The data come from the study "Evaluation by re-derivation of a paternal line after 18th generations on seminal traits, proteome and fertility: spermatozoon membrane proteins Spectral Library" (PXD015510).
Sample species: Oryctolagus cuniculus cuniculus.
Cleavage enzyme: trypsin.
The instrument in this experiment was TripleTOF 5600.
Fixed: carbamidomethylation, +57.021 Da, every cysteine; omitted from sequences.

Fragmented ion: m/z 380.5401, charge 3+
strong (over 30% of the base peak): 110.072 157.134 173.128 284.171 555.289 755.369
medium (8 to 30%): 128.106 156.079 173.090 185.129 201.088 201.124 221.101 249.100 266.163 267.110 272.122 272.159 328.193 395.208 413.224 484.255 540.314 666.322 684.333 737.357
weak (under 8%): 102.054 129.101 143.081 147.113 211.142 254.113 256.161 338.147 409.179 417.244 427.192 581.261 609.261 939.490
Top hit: SLALAEAAEHK, secure, 99%
Mods: none
Chemical formula: C49H82N14O17
Bonds covered: 8 of 10
Species: Oryctolagus cuniculus
Observed mass: 1138.598 Da
Identified fragments:
- y1, 147.113
- y2, 284.171
- y4, 484.255
- y5, 555.289
- y6, 684.333
- y7, 755.369
- y9, 939.490
- b2, 201.124
- b3, 272.159
- y1-H2O, 129.101
- y2-H2O, 266.163
- y3-H2O, 395.208
- y6-H2O, 666.322
- y7-H2O, 737.357
- a2, 173.128
- internal AA, 143.081
- internal LA-CO, 157.134
- internal LA, 185.129
- internal AE, 201.088
- internal EH-H2O, 249.100
- internal AEA-H2O, 254.113
- internal EH, 267.110
- internal AEA, 272.122
- internal AEH, 338.147
- imm. E, 102.054
- imm. H, 110.072